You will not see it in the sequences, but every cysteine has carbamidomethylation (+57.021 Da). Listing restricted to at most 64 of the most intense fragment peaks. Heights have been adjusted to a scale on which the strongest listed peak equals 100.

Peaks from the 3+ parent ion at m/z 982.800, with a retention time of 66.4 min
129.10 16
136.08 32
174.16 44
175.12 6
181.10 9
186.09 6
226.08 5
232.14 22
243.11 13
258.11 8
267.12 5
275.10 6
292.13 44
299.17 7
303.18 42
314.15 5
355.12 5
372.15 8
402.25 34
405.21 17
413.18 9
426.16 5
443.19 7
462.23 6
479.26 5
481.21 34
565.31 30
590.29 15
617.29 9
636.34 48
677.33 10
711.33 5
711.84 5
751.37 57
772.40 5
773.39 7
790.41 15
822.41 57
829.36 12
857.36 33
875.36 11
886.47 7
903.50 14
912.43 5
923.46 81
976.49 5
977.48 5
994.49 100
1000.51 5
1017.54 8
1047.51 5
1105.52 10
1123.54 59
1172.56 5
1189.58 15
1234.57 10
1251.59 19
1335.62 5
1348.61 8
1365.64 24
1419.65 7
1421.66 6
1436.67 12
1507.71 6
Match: YQLGQSLLNGDYSAANQEATADAYVAGR (99%)
Monoisotopic mass: 2945.3791 Da | Explained intensity: 79% | Precursor neutral mass: 2945.378 Da | Order not shown by the fragments: Y1-Q2, L8-N9, G10-D11, Y12-S13
Identified fragments:
m/z 994.49: y10
m/z 923.46: y9
m/z 1123.54: y11
m/z 751.37: y7
m/z 822.41: y8
m/z 636.34: y6
m/z 292.13: b2
m/z 303.18: y3
m/z 402.25: y4
m/z 136.08: immonium Y
m/z 565.31: y5
m/z 1365.64: y13
m/z 232.14: y2
m/z 1251.59: y12
m/z 405.21: b3
m/z 790.41: b7
m/z 1189.58: b11
m/z 590.29: b5
m/z 243.11: NQ internal
m/z 1436.67: y14
m/z 677.33: b6
m/z 1234.57: y12-NH3
m/z 1105.52: y11-H2O
m/z 617.29: y12-H2O 2+
m/z 1348.61: y13-NH3
m/z 258.11: QE internal
m/z 1017.54: b9
m/z 372.15: NQE internal
m/z 299.17: QLG internal
m/z 443.19: ANQE internal
m/z 1419.65: y14-NH3
m/z 773.39: b7-NH3
m/z 1421.66: b13-H2O
m/z 275.10: b2-NH3
m/z 1507.71: y15
m/z 462.23: b4
m/z 175.12: y1
m/z 186.09: GQ internal
m/z 1000.51: b9-NH3
m/z 772.40: b7-H2O
m/z 976.49: y10-H2O
m/z 1335.62: b12-NH3
m/z 1172.56: b11-NH3
m/z 314.15: ANQ internal

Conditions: Protease: trypsin. The instrument in this experiment was Q Exactive HF.